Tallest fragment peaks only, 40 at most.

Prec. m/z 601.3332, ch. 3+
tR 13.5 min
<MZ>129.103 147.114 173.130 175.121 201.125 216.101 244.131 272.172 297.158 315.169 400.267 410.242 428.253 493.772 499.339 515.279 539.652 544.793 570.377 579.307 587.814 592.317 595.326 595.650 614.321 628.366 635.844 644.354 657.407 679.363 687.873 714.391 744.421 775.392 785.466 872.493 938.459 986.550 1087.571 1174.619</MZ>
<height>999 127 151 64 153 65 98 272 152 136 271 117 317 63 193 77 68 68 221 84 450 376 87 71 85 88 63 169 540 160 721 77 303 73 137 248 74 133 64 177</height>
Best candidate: ADKISISTNSQSAVKPR [99%]
Calculated monoisotopic mass: 1800.9694 Da; Share of listed intensity explained: 75%; Protein: AIPR protein (C3Y92_08610, A0A4P6HK60); Location: 325-341; Precursor neutral mass: 1800.978 Da; Order not shown by the fragments: A1-K3
Ion assignments:
| m/z | ion |
|---|---|
| 687.873 | y13²⁺ |
| 657.407 | y6 |
| 587.814 | y11²⁺ |
| 428.253 | b4 |
| 744.421 | y14²⁺ |
| 272.172 | y2 |
| 400.267 | y3 |
| 872.493 | y8 |
| 570.377 | y5 |
| 499.339 | y4 |
| 1174.619 | y11 |
| 644.354 | y12²⁺ |
| 679.363 | y13-NH3²⁺ |
| 201.125 | int IS |
| 297.158 | b3-H2O |
| 173.130 | int IS-CO |
| 785.466 | y7 |
| 315.169 | b3 |
| 986.550 | y9 |
| 410.242 | b4-H2O |
| 244.131 | int DK |
| 628.366 | b6 |
| 595.326 | parent-H2O³⁺ |
| 579.307 | y11-NH3²⁺ |
| 515.279 | b5 |
| 595.650 | parent-NH3³⁺ |
| 216.101 | int TN |
| 175.121 | y1 |
| 1087.571 | y10 |
| 493.772 | y9²⁺ |
| 635.844 | y12-NH3²⁺ |

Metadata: Recorded for this sample: material: cells; genotype: wild type; treatment: electron donor: methanol; dose: 20 mM; medium: sulfate basal medium with cobalt and vitamin B12; time: mid-exponential phase. Protease used: trypsin. MS/MS on Orbitrap Exploris 480, fragmentation by HCD.